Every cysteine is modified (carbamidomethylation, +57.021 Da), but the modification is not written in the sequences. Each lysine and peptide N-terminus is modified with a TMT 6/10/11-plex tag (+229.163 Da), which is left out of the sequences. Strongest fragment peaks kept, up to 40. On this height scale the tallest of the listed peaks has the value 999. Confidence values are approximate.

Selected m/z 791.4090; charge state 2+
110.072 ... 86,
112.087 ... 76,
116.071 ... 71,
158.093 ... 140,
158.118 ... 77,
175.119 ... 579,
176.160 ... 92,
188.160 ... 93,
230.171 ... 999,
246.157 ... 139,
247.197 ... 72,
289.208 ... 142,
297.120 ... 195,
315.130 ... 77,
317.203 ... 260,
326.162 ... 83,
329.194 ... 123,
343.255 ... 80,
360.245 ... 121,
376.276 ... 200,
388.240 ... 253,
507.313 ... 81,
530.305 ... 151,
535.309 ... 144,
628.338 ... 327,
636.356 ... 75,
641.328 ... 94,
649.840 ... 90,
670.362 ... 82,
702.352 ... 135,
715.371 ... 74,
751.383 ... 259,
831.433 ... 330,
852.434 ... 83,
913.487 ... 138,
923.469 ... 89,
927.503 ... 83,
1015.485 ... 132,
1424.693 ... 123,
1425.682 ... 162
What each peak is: 175.119 -> y1 +R, 530.305 -> y4 +QNI, 831.433 -> y7 +TAE, 317.203 -> b1 +S, 388.240 -> b2 +A, 535.309 -> b3 +F, 636.356 -> b4 +T, 751.383 -> b5 +D, 852.434 -> b6 +T, 923.469 -> b7 +A, 158.093 -> y1-NH3, 289.208 -> a1, 360.245 -> a2, 507.313 -> a3, 112.087 -> imm. R-NH3, 230.171 -> cleaved tag
Sequence: SAFTDTAEQNIR
Conf.: secure, 99%
Modifications: only the fixed ones
Elemental formula: C64[13C]4H109N18[15N]O24
Calculated mass: 1580.7997 Da
Error: +2.3 ppm
Bond coverage: 9 of 11
Measured neutral mass: 1580.803 Da
Order not shown by the fragments: Q9-I11

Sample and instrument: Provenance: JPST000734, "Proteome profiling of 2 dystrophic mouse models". Source organism: Mus musculus. Sample conditions: strain: C57BL/6 background; material: tibialis anterior muscle; health: mixed: healthy and Duchenne muscular dystrophy models; multiplexed genotypes: wild type, mdx, mdx52 (3 mice each); fraction: IEF fraction 37. Digestion was done with trypsin. Acquisition: HCD on Q Exactive.